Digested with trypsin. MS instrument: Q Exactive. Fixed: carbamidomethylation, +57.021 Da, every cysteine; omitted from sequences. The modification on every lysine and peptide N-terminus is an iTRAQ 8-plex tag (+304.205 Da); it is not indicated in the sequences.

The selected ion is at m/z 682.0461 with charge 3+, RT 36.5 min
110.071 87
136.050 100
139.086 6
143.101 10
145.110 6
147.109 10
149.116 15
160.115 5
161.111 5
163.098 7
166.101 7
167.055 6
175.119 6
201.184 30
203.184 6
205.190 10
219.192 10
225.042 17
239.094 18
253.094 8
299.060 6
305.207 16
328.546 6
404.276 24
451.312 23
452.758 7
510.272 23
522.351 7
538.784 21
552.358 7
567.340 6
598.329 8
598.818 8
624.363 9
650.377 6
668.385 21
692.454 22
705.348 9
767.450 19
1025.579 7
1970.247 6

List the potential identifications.
VYTVHDGFEGLAK (0.99)

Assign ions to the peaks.
imm H (110.071); tag ion (305.207); b1 (404.276); y1 (451.312); b5^2 (452.758); b6^2 (510.272); y2 (522.351); b7^2 (538.784); b2 (567.340); b3-18 (650.377); b3 (668.385); y4 (692.454); b10^2 (705.348); b4 (767.450); y7 (1025.579)

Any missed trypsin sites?
Zero.